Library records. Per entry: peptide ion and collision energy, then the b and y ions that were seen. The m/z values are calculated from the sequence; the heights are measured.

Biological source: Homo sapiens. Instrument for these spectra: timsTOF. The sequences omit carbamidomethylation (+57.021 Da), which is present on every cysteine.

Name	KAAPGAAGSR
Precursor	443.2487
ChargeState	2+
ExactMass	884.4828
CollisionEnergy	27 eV
319.172   62 [y3]
390.210   47 [y4]
518.268   48 [y6]
615.321   100 [y7]
686.358   45 [y8]
757.395   46 [y9]

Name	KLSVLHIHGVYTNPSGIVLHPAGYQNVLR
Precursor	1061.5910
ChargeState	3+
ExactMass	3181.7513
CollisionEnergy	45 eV
541.371   53 [b5]
577.807   67 [y10^2]
791.514   46 [b7]
909.007   95 [b17^2]
958.541   100 [b18^2]
1017.548   39 [y9]
1050.055   10 [y19^2]
1154.607   68 [y10]
1196.630   46 [y22^2]

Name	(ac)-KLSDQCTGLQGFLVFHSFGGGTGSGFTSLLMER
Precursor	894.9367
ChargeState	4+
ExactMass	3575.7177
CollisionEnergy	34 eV
425.229   59 [y7^2]
435.202   92 [y3]
498.763   87 [y8^2]
548.286   20 [y4]
570.790   65 [y10^2]
599.300   61 [y11^2]
649.824   73 [y12^2]
661.370   92 [y5]
689.327   48 [b12^2]
745.869   52 [b13^2]
748.402   8 [y6]
774.345   66 [b6]
808.891   78 [y16^2]
849.450   53 [y7]
937.467   46 [b16^2]
1044.004   52 [y20^2]
1053.540   61 [y9]
1100.546   44 [y21^2]
1140.049   63 [b21^2]
1140.572   60 [y10]
1190.573   80 [b22^2]
1291.111   100 [b25^2]

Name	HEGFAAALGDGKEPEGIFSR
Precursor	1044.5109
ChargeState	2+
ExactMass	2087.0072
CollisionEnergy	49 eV
542.236   65 [b5]
579.325   95 [y5]
613.273   100 [b6]
684.310   43 [b7]
797.394   46 [b8]
805.420   77 [y7]
934.463   34 [y8]

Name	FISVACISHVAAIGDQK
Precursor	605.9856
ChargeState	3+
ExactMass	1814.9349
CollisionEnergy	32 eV
390.198   65 [y3]
447.220   41 [y4]
469.756   84 [y9^2]
560.304   67 [y5]
631.341   46 [y6]
685.348   44 [y13^2]
702.378   66 [y7]
734.882   72 [y14^2]
778.398   60 [y15^2]
801.446   52 [y8]
835.422   83 [b16^2]
1025.537   100 [y10]
1369.689   10 [y13]

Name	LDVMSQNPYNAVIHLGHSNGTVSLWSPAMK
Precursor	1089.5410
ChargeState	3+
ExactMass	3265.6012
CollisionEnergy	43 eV
328.187   45 [b3]
446.243   63 [y4]
459.227   67 [b4]
674.318   19 [b6]
719.354   92 [y6]
876.941   100 [b16^2]
1053.052   46 [y20^2]
1240.131   60 [y23^2]
1297.153   44 [y24^2]
1404.698   91 [y26^2]

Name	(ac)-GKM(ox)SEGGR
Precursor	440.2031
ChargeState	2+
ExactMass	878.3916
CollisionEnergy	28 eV
289.162   76 [y3]
375.170   74 [b3]
418.204   56 [y4]
462.202   53 [b4]
505.237   100 [y5]
591.244   53 [b5]
648.266   35 [b6]
705.287   60 [b7]

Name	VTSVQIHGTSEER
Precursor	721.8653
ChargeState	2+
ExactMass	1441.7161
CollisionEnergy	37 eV
304.162   40 [y2]
387.224   25 [b4]
433.204   31 [y3]
515.282   38 [b5]
520.236   35 [y4]
621.284   25 [y5]
628.366   44 [b6]
678.305   59 [y6]
765.425   23 [b7]
815.364   100 [y7]
822.447   31 [b8]
928.448   32 [y8]
1056.507   41 [y9]
1139.569   36 [b11]
1242.607   31 [y11]
1343.655   12 [y12]

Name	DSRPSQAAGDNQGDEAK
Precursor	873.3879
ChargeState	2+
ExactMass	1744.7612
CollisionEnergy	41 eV
347.193   100 [y3]
359.167   56 [b3]
519.241   52 [y5]
647.299   83 [y6]
671.311   70 [b6]
742.348   66 [b7]
761.342   79 [y7]
813.385   84 [b8]
876.369   32 [y8]
933.391   63 [y9]
985.433   54 [b10]
1004.428   59 [y10]
1099.476   41 [b11]
1399.583   72 [b14]

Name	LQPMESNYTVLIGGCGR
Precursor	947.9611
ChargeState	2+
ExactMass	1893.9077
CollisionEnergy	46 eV
449.193   90 [y4]
506.214   54 [y5]
619.298   88 [y6]
732.382   93 [y7]
831.451   100 [y8]
932.498   83 [y9]
1095.562   67 [y10]
1296.636   68 [y12]
1653.772   100 [y15]

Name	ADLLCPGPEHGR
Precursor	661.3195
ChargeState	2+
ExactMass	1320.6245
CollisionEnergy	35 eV
300.155   75 [b3]
413.239   45 [b4]
498.242   26 [y4]
573.270   46 [b5]
595.295   100 [y5]
652.316   76 [y6]
749.369   76 [y7]
824.397   10 [b8]
909.400   45 [y8]
1090.499   52 [b10]
1135.568   8 [y10]

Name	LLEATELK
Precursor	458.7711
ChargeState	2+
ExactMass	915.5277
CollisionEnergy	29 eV
260.197   50 [y2]
356.218   72 [b3]
389.239   37 [y3]
490.287   41 [y4]
561.324   41 [y5]
657.345   6 [b6]
690.367   100 [y6]
803.451   19 [y7]

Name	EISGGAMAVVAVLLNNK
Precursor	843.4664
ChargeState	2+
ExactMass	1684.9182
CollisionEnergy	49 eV
261.156   100 [y2]
375.199   60 [y3]
387.187   31 [b4]
444.209   39 [b5]
488.283   38 [y4]
515.246   28 [b6]
601.367   64 [y5]
646.286   22 [b7]
700.435   70 [y6]
717.324   25 [b8]
771.472   30 [y7]
816.392   47 [b9]
870.541   47 [y8]
969.609   33 [y9]
986.498   10 [b11]
1040.646   22 [y10]
1171.687   18 [y11]
1443.799   29 [y15]

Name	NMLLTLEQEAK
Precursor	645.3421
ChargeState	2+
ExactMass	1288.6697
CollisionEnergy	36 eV
246.091   84 [b2]
359.175   77 [b3]
472.259   29 [b4]
475.251   35 [y4]
604.294   22 [y5]
686.391   23 [b6]
717.378   10 [y6]
815.433   28 [b7]
818.425   100 [y7]
931.509   47 [y8]
1044.594   74 [y9]
1072.534   24 [b9]